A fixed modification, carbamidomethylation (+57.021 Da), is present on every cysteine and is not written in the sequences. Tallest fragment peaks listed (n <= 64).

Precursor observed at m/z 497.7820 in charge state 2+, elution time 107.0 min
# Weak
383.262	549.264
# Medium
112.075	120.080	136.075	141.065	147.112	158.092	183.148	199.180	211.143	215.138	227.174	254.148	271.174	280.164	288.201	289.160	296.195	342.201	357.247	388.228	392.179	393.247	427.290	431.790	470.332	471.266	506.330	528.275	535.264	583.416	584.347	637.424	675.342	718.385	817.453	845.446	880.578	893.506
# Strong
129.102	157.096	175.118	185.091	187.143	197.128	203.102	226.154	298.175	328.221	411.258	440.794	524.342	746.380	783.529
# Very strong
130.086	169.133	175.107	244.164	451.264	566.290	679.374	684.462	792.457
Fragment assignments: 175.118 -> y1 +R; 288.201 -> y2 +I; 451.264 -> y3 +Y; 566.290 -> y4 +D; 679.374 -> y5 +L; 792.457 -> y6 +L; 893.506 -> y7 +T; 203.102 -> b2 +TT; 158.092 -> y1-NH3; 271.174 -> y2-NH3; 549.264 -> y4-NH3; 185.091 -> b2-H2O; 298.175 -> b3-H2O; 411.258 -> b4-H2O; 175.107 -> a2; 328.221 -> int. TLL; 342.201 -> int. LLD; 392.179 -> int. LDY; 136.075 -> Y immonium
Sequence: TTLLDYIR
Confidence: 0.99
PTMs: none | Molecular formula: C45H75N11O14 | Precursor mass error: -0.0 ppm | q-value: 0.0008 | Measured neutral mass: 993.549 Da | Order not fixed by the main ion series: none
Probable second peptide in the scan: IPVTIIIPK/2 at m/z 497.34, with 147.112 -> y1; 211.143 -> b2; 244.164 -> y2; 357.247 -> y3; 470.332 -> y4; 524.342 -> b5; 583.416 -> y5; 637.424 -> b6; 684.462 -> y6; 783.529 -> y7; 880.578 -> y8

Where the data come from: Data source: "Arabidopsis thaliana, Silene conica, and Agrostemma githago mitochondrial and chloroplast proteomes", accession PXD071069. Sample details: organism: Arabidopsis thaliana; strain: Col-0; material: purified chloroplasts from rosette leaves; time: about 9 weeks after sowing; medium: potting mix, short day (10 h light); extract: PreOmics iST lysis, S-trap tryptic digest. The protease used was trypsin. For these measurements the instrument was Q Exactive HF and fragmentation was done by HCD.